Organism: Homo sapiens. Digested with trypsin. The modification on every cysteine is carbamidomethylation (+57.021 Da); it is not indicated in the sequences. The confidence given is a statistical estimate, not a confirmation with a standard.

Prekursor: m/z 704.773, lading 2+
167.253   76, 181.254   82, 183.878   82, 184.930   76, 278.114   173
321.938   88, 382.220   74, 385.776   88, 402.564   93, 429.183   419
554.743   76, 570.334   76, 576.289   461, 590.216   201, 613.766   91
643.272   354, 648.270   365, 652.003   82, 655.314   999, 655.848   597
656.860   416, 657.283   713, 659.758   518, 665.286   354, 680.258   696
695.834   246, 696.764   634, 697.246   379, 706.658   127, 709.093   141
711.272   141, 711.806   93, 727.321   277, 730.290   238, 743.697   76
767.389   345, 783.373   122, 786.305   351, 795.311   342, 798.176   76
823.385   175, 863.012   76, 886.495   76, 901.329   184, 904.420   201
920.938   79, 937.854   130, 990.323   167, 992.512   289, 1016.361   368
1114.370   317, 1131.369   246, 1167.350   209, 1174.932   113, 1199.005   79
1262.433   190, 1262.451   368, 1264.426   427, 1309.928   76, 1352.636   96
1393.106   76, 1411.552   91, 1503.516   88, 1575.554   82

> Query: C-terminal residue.
Lysine, K.

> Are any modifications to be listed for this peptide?
Yes. Modification entry: phosphorylation on Y3.

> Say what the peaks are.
{"y6": 680.258, "y9 +Y(ph)ED": 1167.350, "b6": 786.305, "b7 +D": 901.329, "b8 +D": 1016.361, "b9 +D": 1131.369, "b10 +M": 1262.433, "b5-H2O": 711.272, "b9-NH3": 1114.370}

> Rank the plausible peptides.
KIY(ph)EDGDDDMK
How sure: 0.99

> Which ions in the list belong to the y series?
y6 and y9.

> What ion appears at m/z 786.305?
m/z 786.305 is due to b6, that is, the first 6 residues (KIYEDG), charge 1+.